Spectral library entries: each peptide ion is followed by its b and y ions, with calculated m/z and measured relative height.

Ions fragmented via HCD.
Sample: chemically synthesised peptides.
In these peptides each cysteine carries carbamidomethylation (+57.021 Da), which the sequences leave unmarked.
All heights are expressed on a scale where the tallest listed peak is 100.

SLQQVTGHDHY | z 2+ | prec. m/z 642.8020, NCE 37
182.081 13 y1
201.123 61 b2
314.627 4 y5++
319.140 99 y2
329.182 36 b3
365.151 9 y6++
414.685 3 y7++
434.167 49 y3
457.241 13 b4
556.309 4 b5
571.226 34 y4
628.247 54 y5
729.295 100 y6
828.363 52 y7
956.422 13 y8
966.464 2 b9
1084.481 5 y9

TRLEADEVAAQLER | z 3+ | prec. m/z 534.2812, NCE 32
175.119 11 y1
258.156 2 b2
273.156 2 y4++
304.162 7 y2
308.674 3 y5++
343.677 3 b6++
344.193 1 y6++
371.240 1 b3
393.727 1 y7++
408.198 6 b7++
417.246 19 y3
457.733 4 b8++
493.251 2 b9++
500.283 7 b4
545.304 27 y4
571.320 5 b5
616.341 53 y5
686.347 33 b6
687.378 79 y6
786.447 8 y7
815.389 100 b7
914.458 22 b8
915.489 8 y8
985.495 9 b9
1056.532 2 b10
1184.591 1 b11

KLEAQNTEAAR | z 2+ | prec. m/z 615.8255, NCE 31
175.119 17 y1
242.186 12 b2
246.156 6 y2
317.193 13 y3
371.229 11 b3
442.266 6 b4
446.236 4 y4
547.283 11 y5
551.778 9 y10++
661.326 26 y6
789.385 24 y7
860.422 60 y8
985.495 2 b9
989.465 100 y9
1102.549 61 y10

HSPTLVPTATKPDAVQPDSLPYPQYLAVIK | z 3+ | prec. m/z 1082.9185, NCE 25
147.113 3 y1
225.098 99 b2
260.197 8 y2
359.265 5 y3
423.199 4 b4
430.302 5 y4
503.272 1 b10++
536.283 18 b5
543.386 4 y5
596.342 6 y10++
635.351 100 b6
652.884 1 y11++
673.359 7 b13++
706.450 1 y6
708.878 1 b14++
732.404 2 b7
758.412 6 b15++
802.440 12 y14++
822.441 38 b16++
866.469 5 y15++
870.968 2 b17++
904.489 7 b9
928.481 10 b18++
931.561 16 y8
971.997 4 b19++
1005.536 8 b10
1028.539 32 b20++
1057.562 7 y19++
1094.625 3 y9
1121.609 3 y20++
1133.631 8 b11
1158.597 13 b22++
1172.133 1 y21++
1191.677 60 y10
1258.176 1 y23++
1271.153 2 b24++
1304.761 4 y11
1306.702 60 y24++
1352.684 2 b25++
1356.236 10 y25++
1391.793 8 y12
1412.778 2 y26++
1416.748 1 b14
1444.745 3 b27++
1494.279 2 b28++
1506.820 2 y13
1511.829 42 y28++
1515.817 5 b15
1555.345 3 y29++
1603.873 37 y14
1643.875 5 b16
1731.932 3 y15

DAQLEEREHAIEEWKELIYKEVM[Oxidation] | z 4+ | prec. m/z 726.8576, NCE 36
166.053 100 y1
187.071 54 b2
265.122 35 y2
315.130 45 b3
399.707 3 y6++
428.214 8 b4
522.259 33 y4
554.755 37 b9++
584.818 10 y9++
590.273 46 b10++
646.815 18 b11++
665.313 14 b16+++
677.857 8 y10++
685.323 58 y5
688.343 4 y16+++
703.008 12 b17+++
711.336 34 b12++
740.377 4 y17+++
775.858 58 b13++
783.391 7 y18+++
798.407 33 y6
806.900 6 y12++
826.405 7 y19+++
842.400 4 b7
864.100 17 y20+++
868.897 6 b14++
898.961 5 y14++
906.786 8 y21+++
911.491 19 y7
932.945 5 b15++
971.443 10 b8
1040.533 16 y8